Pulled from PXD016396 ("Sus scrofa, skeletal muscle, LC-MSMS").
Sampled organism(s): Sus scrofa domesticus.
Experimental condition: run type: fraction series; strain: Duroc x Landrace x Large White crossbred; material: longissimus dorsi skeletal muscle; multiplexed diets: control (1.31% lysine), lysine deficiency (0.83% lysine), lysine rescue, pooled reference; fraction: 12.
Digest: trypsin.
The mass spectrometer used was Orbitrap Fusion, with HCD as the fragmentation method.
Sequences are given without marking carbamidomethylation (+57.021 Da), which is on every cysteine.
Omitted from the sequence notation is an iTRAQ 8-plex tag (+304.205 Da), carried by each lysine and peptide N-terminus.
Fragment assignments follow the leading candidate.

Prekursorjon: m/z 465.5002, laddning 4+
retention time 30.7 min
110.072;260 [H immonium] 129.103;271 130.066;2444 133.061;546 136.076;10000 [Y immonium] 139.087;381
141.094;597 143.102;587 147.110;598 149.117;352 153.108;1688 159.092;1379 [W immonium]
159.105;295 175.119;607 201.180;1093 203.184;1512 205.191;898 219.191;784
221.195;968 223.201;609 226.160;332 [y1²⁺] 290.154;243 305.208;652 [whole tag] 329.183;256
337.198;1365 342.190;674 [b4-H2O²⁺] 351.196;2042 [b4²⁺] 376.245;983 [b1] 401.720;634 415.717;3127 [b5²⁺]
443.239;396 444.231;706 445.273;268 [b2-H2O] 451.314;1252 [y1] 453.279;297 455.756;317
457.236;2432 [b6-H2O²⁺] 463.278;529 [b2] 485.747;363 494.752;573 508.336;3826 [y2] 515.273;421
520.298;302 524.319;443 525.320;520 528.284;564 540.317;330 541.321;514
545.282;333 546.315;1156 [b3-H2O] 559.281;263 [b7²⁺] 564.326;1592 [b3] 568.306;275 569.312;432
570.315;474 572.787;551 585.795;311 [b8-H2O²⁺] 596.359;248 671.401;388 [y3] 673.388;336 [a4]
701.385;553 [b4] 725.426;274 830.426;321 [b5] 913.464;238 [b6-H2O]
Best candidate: ASTHETWAYGK
Probability correct: 0.99
Modified residues: only the fixed ones
Chemical formula: C70[13C]14H127N21[15N]2O24
Precursor mass error: -6.3 ppm
Matched intensity: 57%
Backbone bonds with an ion: 9 of 10
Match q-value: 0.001
Protein: Actinin alpha 2 (ACTN2, A0A8D1QD64)
Location: 410-420
Order not fixed by the main ion series: T6-W7